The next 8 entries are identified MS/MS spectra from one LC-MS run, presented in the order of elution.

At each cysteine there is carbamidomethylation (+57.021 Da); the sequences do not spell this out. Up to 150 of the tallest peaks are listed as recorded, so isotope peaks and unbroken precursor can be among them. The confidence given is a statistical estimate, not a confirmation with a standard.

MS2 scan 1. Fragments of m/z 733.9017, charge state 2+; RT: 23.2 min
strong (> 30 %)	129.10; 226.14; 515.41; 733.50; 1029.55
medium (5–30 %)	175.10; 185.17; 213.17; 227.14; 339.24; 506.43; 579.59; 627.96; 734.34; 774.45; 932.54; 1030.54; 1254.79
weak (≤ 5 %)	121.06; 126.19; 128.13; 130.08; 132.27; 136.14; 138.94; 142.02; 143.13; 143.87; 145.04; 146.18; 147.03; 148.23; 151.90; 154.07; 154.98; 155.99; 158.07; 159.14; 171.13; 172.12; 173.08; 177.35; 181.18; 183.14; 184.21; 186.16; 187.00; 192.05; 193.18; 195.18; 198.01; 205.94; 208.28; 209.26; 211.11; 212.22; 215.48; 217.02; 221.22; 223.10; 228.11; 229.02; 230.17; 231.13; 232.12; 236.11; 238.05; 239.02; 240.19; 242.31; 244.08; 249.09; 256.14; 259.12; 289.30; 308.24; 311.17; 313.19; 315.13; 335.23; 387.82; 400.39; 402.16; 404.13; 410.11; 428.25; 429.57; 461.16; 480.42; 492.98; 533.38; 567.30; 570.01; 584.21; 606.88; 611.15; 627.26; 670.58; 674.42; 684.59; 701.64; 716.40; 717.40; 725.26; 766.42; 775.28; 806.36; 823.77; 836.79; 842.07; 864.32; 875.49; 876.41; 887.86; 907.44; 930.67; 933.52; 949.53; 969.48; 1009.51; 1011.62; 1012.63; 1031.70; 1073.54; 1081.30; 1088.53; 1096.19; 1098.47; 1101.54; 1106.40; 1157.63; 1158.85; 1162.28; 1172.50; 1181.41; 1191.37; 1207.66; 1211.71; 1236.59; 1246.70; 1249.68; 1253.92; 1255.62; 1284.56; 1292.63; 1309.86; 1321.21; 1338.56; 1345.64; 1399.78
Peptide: VLPKPGTGPSEQTR, probability 99%
Formula: C63H107N19O21
Monoisotopic mass: 1465.7889 Da
Precursor error: -0.0 ppm
Intensity explained: 48%
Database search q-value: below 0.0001
Annotated peaks: 175.10 is y(1); 404.13 is y(3); 717.40 is y(6); 774.45 is y(7); 387.82 is y(7)++; 875.49 is y(8); 932.54 is y(9); 1029.55 is y(10); 515.41 is y(10)++; 1157.63 is y(11); 579.59 is y(11)++; 1254.79 is y(12); 627.96 is y(12)++; 684.59 is y(13)++; 213.17 is b(2); 1011.62 is y(10)-H2O; 506.43 is y(10)-H2O++; 185.17 is a(2); 775.28 is y(7) iso1; 876.41 is y(8) iso1; 933.52 is y(9) iso1; 1030.54 is y(10) iso1; 1255.62 is y(12) iso1

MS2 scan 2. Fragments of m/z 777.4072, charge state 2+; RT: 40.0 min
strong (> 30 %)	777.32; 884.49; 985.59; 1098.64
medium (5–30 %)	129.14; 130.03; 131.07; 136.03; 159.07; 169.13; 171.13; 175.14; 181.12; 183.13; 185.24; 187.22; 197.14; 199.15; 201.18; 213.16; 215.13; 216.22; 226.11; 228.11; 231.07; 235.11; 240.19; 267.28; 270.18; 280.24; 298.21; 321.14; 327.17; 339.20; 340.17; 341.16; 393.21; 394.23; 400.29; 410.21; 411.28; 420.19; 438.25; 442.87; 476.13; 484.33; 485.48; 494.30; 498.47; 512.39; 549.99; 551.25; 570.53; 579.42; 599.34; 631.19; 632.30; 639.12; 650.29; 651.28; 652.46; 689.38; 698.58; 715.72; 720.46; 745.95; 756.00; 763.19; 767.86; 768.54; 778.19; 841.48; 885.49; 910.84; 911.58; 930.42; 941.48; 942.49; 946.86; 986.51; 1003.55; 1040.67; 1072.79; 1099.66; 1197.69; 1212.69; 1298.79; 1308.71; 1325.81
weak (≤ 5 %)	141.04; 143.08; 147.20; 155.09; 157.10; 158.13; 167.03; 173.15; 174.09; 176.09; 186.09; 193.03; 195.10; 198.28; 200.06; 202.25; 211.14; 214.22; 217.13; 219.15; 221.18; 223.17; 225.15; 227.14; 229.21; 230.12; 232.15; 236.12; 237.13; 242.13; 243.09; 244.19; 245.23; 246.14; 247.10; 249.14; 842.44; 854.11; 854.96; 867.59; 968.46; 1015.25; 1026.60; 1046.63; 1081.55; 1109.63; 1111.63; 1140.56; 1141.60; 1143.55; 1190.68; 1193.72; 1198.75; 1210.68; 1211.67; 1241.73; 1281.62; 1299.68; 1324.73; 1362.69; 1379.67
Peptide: SAPTVLTPHAGEFAR, probability 99%
Formula: C69H108N20O21
Monoisotopic mass: 1552.7998 Da
Precursor error: +0.0 ppm
Intensity explained: 36%
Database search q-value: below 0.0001
Annotated peaks: 175.14 is y(1); 393.21 is y(3); 579.42 is y(5); 650.29 is y(6); 394.23 is y(7)++; 884.49 is y(8); 442.87 is y(8)++; 985.59 is y(9); 1098.64 is y(10); 1197.69 is y(11); 1298.79 is y(12); 698.58 is y(13)++; 159.07 is b(2); 1308.71 is b(13); 1379.67 is b(14); 968.46 is y(9)-NH3; 1081.55 is y(10)-NH3; 1281.62 is y(12)-NH3; 689.38 is y(13)-H2O++; 141.04 is b(2)-H2O; 339.20 is b(4)-H2O; 438.25 is b(5)-H2O; 652.46 is b(7)-H2O; 1362.69 is b(14)-NH3; 651.28 is y(6) iso1; 885.49 is y(8) iso1; 986.51 is y(9) iso1; 1099.66 is y(10) iso1; 1198.75 is y(11) iso1; 1299.68 is y(12) iso1

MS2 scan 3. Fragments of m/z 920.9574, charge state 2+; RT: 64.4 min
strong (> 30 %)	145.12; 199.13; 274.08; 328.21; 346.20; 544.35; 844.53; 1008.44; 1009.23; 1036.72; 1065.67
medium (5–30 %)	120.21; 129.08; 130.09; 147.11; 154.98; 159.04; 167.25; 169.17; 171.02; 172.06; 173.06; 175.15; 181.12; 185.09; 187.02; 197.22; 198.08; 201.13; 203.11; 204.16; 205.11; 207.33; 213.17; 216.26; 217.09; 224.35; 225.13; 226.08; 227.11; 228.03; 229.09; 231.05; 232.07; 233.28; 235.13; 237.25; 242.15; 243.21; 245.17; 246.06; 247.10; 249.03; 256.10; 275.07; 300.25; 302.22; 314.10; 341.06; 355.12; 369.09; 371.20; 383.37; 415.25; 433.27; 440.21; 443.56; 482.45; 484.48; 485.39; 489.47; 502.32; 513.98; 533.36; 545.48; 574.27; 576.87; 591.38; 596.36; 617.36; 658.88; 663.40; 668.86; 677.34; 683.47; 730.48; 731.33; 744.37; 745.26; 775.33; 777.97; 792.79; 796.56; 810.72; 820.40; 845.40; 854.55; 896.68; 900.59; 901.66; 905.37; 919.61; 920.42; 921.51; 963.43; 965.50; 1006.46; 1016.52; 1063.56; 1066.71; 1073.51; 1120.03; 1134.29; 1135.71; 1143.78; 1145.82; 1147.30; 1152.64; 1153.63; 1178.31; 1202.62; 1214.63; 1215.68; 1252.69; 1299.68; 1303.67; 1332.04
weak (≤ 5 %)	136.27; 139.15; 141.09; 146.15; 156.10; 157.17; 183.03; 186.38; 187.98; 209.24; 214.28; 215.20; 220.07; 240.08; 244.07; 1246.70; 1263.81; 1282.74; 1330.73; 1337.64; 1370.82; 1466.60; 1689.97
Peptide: DDIPTFSPGDTVNVHVK, probability 90%
Formula: C81H125N21O28
Monoisotopic mass: 1839.9003 Da
Precursor error: -0.0 ppm
Intensity explained: 17%
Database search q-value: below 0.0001
Annotated peaks: 147.11 is y(1); 383.37 is y(3); 482.45 is y(4); 596.36 is y(5); 796.56 is y(7); 1065.67 is y(10); 533.36 is y(10)++; 1152.64 is y(11); 576.87 is y(11)++; 1299.68 is y(12); 231.05 is b(2); 129.08 is y(1)-H2O; 130.09 is y(1)-NH3; 1135.71 is y(11)-NH3; 1282.74 is y(12)-NH3; 213.17 is b(2)-H2O; 203.11 is a(2); 120.21 is imm(F); 1066.71 is y(10) iso1; 1153.63 is y(11) iso1

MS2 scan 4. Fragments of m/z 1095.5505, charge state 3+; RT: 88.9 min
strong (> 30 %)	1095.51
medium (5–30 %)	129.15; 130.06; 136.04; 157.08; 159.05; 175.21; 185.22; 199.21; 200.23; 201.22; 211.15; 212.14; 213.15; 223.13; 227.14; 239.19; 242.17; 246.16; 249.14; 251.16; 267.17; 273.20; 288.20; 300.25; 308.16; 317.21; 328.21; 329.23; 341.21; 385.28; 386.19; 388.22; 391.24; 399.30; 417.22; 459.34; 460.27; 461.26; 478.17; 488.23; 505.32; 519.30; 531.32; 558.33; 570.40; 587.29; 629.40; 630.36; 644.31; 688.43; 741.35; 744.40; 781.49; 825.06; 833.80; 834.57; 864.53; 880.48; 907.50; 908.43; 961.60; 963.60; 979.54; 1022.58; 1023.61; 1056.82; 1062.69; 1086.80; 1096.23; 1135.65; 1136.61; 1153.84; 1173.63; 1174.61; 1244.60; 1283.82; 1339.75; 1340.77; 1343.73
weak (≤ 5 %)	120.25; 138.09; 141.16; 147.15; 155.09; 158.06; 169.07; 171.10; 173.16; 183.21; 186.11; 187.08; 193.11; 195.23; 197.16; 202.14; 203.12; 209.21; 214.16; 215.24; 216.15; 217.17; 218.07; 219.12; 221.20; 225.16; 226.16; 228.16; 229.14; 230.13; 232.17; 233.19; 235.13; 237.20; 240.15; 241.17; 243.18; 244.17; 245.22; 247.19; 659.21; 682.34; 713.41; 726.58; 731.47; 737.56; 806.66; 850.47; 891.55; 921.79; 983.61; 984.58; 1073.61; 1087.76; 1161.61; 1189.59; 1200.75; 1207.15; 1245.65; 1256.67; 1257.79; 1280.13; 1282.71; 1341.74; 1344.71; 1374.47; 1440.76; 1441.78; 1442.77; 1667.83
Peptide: HEHDYVVVPLVNATMHVVAPDGTDTVAELR, probability 99%
Formula: C144H226N40O46S
Monoisotopic mass: 3283.6296 Da
Precursor error: +0.0 ppm
Intensity explained: 20%
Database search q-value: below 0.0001
Annotated peaks: 175.21 is y(1); 288.20 is y(2); 417.22 is y(3); 209.21 is y(3)++; 488.23 is y(4); 688.43 is y(6); 961.60 is y(9); 1173.63 is y(11); 1244.60 is y(12); 1343.73 is y(13); 1442.77 is y(14); 1153.84 is y(22)++; 267.17 is b(2); 519.30 is b(4); 682.34 is b(5); 391.24 is b(6)++; 880.48 is b(7); 979.54 is b(8); 1189.59 is b(10); 1056.82 is b(19)++; 399.30 is y(3)-H2O; 570.40 is y(5)-NH3; 249.14 is b(2)-H2O; 386.19 is b(3)-H2O; 239.19 is a(2); 136.04 is imm(Y); 1174.61 is y(11) iso1; 1245.65 is y(12) iso1; 1344.71 is y(13) iso1

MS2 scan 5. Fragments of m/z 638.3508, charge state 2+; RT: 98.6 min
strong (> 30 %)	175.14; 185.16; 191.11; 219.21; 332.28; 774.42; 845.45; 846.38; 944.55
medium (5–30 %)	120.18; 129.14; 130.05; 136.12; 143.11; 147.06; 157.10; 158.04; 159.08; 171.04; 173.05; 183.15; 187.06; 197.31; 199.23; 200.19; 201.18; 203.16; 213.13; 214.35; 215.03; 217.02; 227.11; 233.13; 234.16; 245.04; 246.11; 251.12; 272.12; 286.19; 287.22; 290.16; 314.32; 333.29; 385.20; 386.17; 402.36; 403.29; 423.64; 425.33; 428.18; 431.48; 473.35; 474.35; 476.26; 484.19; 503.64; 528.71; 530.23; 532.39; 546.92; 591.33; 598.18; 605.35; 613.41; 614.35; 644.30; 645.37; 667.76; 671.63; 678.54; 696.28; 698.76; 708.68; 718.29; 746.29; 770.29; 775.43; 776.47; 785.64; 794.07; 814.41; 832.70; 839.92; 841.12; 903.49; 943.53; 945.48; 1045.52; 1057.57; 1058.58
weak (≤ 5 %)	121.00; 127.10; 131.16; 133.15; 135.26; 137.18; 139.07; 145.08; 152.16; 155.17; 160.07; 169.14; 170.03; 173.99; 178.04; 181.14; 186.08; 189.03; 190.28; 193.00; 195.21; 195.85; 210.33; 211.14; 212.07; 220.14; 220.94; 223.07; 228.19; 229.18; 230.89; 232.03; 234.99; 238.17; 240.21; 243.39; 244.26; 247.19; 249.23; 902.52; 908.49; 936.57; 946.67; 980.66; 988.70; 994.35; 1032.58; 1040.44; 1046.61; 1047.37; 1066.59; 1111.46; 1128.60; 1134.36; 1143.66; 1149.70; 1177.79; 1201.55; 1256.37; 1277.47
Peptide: FALVAEILEDR, probability 99%
Formula: C58H94N14O18
Monoisotopic mass: 1274.6871 Da
Precursor error: -0.0 ppm
Intensity explained: 43%
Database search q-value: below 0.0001
Annotated peaks: 175.14 is y(1); 290.16 is y(2); 532.39 is y(4); 645.37 is y(5); 774.42 is y(6); 845.45 is y(7); 944.55 is y(8); 1057.57 is y(9); 1128.60 is y(10); 219.21 is b(2); 332.28 is b(3); 157.10 is y(1)-H2O; 272.12 is y(2)-H2O; 201.18 is b(2)-H2O; 613.41 is b(6)-H2O; 191.11 is a(2); 403.29 is a(4); 314.32 is y(5)-H2O++ or b(3)-H2O; 775.43 is y(6) iso1; 846.38 is y(7) iso1; 945.48 is y(8) iso1; 1058.58 is y(9) iso1

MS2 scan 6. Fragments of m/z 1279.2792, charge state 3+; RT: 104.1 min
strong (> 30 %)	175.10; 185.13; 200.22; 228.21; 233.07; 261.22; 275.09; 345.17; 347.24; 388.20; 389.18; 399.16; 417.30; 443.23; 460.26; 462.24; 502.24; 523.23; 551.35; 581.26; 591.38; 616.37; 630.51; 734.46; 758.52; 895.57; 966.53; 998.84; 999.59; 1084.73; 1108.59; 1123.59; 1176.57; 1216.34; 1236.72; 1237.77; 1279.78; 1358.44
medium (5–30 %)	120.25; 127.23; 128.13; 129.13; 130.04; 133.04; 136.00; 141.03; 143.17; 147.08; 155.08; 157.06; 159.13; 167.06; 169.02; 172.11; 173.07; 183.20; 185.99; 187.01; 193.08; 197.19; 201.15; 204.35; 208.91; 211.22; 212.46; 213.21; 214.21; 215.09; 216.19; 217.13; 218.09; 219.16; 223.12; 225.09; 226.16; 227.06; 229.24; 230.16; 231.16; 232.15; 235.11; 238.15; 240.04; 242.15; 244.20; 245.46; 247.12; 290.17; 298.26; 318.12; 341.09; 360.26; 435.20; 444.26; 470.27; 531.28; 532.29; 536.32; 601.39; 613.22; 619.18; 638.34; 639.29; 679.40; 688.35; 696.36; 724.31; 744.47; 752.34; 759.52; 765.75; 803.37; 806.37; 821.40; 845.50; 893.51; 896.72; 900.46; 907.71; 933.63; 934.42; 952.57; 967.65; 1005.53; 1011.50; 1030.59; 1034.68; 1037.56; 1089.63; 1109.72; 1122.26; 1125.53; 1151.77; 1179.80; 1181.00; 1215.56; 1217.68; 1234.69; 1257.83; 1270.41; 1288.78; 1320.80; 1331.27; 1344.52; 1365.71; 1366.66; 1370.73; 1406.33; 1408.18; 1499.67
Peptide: SGGPYFDDLAVGQVFDTAPSMTLTEGAAAAHQAVIGDR, probability 99%
Formula: C167H255N45O57S
Monoisotopic mass: 3834.8159 Da
Precursor error: -0.0 ppm
Intensity explained: 30%
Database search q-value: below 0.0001
Annotated peaks: 175.10 is y(1); 290.17 is y(2); 347.24 is y(3); 460.26 is y(4); 630.51 is y(6); 758.52 is y(7); 895.57 is y(8); 966.53 is y(9); 1037.56 is y(10); 1108.59 is y(11); 1179.80 is y(12); 1236.72 is y(13); 1365.71 is y(14); 998.84 is y(20)++; 1084.73 is y(22)++; 1215.56 is y(24)++; 1499.67 is y(30)++; 462.24 is b(5); 724.31 is b(7); 952.57 is b(9); 127.23 is b(2)-H2O; 821.40 is b(8)-H2O; 934.42 is b(9)-H2O; 1005.53 is b(10)-H2O; 1176.57 is b(23)-H2O++; 120.25 is imm(F); 136.00 is imm(Y); 759.52 is y(7) iso1; 896.72 is y(8) iso1; 967.65 is y(9) iso1; 1109.72 is y(11) iso1; 1181.00 is y(12) iso1; 1237.77 is y(13) iso1

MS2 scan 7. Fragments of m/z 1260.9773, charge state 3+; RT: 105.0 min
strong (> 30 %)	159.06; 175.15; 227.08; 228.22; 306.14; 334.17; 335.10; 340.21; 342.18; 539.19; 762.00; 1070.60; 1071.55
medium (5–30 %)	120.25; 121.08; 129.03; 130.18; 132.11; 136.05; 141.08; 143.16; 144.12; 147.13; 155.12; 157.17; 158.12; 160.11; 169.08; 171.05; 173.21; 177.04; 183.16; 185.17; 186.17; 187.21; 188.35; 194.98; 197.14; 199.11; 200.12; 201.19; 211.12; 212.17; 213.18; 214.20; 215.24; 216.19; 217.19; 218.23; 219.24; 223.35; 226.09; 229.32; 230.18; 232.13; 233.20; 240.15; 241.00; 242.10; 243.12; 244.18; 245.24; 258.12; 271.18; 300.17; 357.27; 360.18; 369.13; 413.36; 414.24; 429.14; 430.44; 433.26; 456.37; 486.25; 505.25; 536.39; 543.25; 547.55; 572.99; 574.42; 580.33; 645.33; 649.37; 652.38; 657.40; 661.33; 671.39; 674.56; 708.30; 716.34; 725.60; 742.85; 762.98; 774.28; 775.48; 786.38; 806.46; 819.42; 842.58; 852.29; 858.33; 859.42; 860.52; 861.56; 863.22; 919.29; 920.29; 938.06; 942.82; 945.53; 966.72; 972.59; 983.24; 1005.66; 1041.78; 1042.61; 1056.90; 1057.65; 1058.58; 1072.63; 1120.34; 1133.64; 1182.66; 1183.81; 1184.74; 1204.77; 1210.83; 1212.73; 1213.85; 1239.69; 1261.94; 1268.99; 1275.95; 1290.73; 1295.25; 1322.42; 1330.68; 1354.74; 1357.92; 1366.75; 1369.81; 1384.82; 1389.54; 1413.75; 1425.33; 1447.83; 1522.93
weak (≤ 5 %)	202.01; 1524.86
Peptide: FWVQEEPANQGAWPSFGLTLPEILPDHFTGLKR, probability 90%
Formula: C178H258N44O48
Monoisotopic mass: 3779.9100 Da
Precursor error: +0.0 ppm
Intensity explained: 23%
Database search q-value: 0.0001
Annotated peaks: 175.15 is y(1); 574.42 is y(5); 858.33 is y(7); 1070.60 is y(9); 1183.81 is y(10); 1522.93 is y(13); 762.00 is y(13)++; 1212.73 is y(21)++; 334.17 is b(2); 433.26 is b(3); 819.42 is b(6); 938.06 is b(16)++; 966.72 is b(17)++; 157.17 is y(1)-H2O; 543.25 is b(4)-H2O; 306.14 is a(2); 159.06 is imm(W); 859.42 is y(7) iso1; 1071.55 is y(9) iso1

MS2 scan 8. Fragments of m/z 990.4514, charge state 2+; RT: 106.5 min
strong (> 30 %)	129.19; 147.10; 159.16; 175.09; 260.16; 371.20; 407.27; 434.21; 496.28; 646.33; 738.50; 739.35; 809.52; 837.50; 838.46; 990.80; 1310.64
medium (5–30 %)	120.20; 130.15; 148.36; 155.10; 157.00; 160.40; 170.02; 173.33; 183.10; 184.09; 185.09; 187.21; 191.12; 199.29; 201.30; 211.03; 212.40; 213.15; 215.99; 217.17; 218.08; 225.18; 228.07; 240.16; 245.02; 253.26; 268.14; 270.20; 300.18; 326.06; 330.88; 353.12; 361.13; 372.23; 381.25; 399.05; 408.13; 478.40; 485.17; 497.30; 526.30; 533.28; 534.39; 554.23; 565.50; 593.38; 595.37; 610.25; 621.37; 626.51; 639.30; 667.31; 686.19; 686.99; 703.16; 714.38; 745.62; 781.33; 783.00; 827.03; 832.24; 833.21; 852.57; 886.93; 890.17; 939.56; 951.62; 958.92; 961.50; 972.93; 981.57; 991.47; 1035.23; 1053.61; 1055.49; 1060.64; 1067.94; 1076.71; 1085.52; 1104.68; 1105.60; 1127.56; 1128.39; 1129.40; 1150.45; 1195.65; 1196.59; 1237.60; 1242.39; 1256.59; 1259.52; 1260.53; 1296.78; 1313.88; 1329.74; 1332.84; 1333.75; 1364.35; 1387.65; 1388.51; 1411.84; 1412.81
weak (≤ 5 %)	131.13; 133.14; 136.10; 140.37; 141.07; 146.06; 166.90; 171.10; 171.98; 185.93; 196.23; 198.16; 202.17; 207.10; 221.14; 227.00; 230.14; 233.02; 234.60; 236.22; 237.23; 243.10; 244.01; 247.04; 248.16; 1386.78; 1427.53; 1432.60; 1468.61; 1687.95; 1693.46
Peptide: DEGDHLGEQFMQWFLK, probability 99%
Formula: C90H126N22O27S
Monoisotopic mass: 1978.8883 Da
Precursor error: -0.1 ppm
Intensity explained: 21%
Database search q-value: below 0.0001
Annotated peaks: 147.10 is y(1); 260.16 is y(2); 407.27 is y(3); 593.38 is y(4); 852.57 is y(6); 1127.56 is y(8); 1256.59 is y(9); 245.02 is b(2); 554.23 is b(5); 667.31 is b(6); 1128.39 is b(10); 1259.52 is b(11); 1387.65 is b(12); 129.19 is y(1)-H2O; 243.10 is y(2)-NH3; 227.00 is b(2)-H2O; 399.05 is b(4)-H2O; 1242.39 is b(11)-NH3; 217.17 is a(2); 526.30 is a(5); 639.30 is a(6); 120.20 is imm(F); 159.16 is imm(W); 408.13 is y(3) iso1; 1129.40 is b(10) iso1

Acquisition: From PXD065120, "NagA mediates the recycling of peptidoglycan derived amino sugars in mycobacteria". Source organism: Mycolicibacterium smegmatis. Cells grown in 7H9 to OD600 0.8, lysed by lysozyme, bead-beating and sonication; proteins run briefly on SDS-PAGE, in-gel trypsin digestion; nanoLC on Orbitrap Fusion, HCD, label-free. enzyme=trypsin. Run on Orbitrap Fusion. The fragment scans are low resolution (about ±0.5 m/z).